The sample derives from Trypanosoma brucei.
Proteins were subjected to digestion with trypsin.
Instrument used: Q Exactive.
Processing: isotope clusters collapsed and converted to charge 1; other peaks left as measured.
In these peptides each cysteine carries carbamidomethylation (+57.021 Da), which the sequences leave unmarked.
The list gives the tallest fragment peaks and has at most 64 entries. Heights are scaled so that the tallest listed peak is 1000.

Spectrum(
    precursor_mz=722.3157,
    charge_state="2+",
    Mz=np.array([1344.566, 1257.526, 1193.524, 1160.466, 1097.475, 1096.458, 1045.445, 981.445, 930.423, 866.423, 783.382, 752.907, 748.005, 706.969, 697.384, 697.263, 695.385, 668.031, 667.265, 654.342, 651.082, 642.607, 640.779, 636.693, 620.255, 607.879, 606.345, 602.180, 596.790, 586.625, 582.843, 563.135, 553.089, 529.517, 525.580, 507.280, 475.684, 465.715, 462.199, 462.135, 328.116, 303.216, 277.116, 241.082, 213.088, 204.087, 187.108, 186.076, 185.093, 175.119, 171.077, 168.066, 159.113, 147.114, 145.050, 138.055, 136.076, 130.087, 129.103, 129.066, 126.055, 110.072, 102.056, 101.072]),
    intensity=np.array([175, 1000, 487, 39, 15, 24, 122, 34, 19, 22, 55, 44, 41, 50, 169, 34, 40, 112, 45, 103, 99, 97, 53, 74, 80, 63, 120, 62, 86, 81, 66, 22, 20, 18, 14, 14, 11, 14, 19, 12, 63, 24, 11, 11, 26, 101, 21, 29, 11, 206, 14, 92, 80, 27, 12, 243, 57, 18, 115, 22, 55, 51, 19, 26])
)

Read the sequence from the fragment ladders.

Precursor record: m/z 722.3157 | charge 2+ | neutral mass 1442.617 Da.

y series, reading in from the C-terminus, initial value water plus a proton (19.018):
y1 175.119: +156.101 = R
y2 303.216: +128.097 = K
y? 654.342: +351.126 = a gap, left open
y? 783.382: +129.040 = E
y? 930.423: +147.041 = M(+15.99)
y? 1045.445: +115.022 = D
y? 1160.466: +115.021 = D
y? 1257.526: +97.060 = P
y? 1344.566: +87.040 = S
Last y ion to MH+: 99.06 = V

From these steps alone: VSPDDM[Oxidation]E{351.126}KR.

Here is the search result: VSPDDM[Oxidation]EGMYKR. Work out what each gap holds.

GMY accounts for the 351.126 gap (calc. 351.125).
Whole peptide: calculated 1442.617 Da, measured 1442.617.

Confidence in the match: confident, 99%
Peak labels:
- 1257.526: y10
- 1193.524: y10-CH4SO
- 175.119: y1
- 1344.566: y11
- 1045.445: y8
- 654.342: y5
- 159.113: a2
- 620.255: y10-H2O^2
- 328.116: int PDD
- 136.076: imm. Y
- 783.382: y6
- 1160.466: y9
- 981.445: y8-CH4SO
- 303.216: y2
- 866.423: y7-CH4SO
- 187.108: b2
- 930.423: y7
- 102.056: imm. E
- 465.715: y7^2